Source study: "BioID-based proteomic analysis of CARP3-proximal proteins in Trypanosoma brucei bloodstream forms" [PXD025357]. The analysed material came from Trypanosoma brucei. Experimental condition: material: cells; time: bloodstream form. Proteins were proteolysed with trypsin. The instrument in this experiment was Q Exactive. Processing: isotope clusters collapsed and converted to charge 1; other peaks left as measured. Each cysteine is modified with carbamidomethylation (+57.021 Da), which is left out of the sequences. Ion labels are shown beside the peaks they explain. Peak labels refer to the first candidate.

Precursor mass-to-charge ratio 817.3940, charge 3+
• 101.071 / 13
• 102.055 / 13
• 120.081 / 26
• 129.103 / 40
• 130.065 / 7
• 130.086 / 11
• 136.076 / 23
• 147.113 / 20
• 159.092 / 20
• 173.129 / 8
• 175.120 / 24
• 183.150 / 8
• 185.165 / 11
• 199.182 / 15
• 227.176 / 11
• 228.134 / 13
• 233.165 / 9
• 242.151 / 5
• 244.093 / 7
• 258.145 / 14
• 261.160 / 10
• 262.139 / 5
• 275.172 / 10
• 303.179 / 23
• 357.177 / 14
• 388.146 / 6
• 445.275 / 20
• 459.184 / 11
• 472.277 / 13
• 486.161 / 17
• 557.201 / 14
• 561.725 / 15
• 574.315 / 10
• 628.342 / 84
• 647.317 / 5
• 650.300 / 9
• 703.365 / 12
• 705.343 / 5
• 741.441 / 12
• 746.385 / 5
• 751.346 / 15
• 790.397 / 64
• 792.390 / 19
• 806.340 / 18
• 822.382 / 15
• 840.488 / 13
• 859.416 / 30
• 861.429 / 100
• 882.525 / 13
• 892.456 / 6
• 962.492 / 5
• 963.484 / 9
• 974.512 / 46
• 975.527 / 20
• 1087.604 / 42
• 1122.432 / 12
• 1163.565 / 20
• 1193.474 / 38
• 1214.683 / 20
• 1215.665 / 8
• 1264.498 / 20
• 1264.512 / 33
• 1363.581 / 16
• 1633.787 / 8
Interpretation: unassigned
Neutral mass: 2449.160 Da